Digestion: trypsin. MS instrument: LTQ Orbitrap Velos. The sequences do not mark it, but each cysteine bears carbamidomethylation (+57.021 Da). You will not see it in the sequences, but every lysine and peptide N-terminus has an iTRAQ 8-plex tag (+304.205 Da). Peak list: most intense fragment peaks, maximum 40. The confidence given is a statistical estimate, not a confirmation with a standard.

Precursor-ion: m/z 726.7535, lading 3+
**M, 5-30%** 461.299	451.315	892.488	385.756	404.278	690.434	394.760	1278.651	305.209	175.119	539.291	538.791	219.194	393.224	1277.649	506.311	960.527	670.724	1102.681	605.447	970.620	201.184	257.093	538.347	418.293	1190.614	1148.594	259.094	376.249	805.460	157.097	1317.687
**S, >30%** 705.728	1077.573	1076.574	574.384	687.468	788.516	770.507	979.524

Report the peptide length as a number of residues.
Number of residues: 18.

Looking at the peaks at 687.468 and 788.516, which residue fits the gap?
Gap: 101.048 | Match: threonine (T) | Residue mass: 101.048

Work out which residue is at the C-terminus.
Arginine (R).

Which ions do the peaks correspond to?
y1 175.119; y3 393.224; b1 404.278; b2 461.299; y4 506.311; y10^2 538.791; y10^2 13C 539.291; b3 574.384; b4 687.468; y6 690.434; b5-H2O 770.507; b5 788.516; y7 805.460; y8 892.488; b7-H2O 970.620; y9 979.524; y10 1076.574; y10 13C 1077.573; b8 1102.681; y11 1190.614; y12 1277.649; y12 13C 1278.651

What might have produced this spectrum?
* VGILTISNPSSDALLAFR (confidence 0.99)

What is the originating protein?
AAA+ ATPase domain-containing protein (PTTT1_LOCUS24453, A0A8J9S9R4), residues 216 to 233.

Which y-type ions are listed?
y1, y3, y4, y6, y7, y8, y9, y10, y11 and y12.